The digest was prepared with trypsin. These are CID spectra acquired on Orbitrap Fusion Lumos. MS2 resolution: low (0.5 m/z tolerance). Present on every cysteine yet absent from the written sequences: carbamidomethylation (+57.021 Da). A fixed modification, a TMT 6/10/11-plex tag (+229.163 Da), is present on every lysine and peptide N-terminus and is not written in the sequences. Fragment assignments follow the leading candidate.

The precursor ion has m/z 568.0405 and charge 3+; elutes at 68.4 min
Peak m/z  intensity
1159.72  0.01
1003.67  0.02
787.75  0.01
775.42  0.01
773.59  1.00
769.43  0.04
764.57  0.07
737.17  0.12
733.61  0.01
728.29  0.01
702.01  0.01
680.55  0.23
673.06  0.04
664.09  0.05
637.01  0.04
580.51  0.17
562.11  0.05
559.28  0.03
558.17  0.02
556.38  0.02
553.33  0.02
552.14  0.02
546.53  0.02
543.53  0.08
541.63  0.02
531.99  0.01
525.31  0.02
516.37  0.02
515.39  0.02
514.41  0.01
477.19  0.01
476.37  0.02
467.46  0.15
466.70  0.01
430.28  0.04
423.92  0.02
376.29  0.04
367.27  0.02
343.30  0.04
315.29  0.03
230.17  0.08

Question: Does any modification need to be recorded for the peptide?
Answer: No, none.

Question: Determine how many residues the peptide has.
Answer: Residues: 9.

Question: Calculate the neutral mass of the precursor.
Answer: M = (m/z − 1.00728) × 3 = 1701.100 Da.

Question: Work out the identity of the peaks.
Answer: 376.29 y1, 467.46 y4 2+, 1159.72 y6, 580.51 y6 2+, 637.01 y7 2+, 430.28 b2, 543.53 b3, 769.43 b5, 664.09 b8 2+, 515.39 a3, 562.11 prec-H2O 3+

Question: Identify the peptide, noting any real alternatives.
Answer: VTLPESKLK
How sure: probable
Next best: -

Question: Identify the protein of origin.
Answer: Immunoglobulin superfamily member 2 (CD101, Q93033), residues 669 to 677.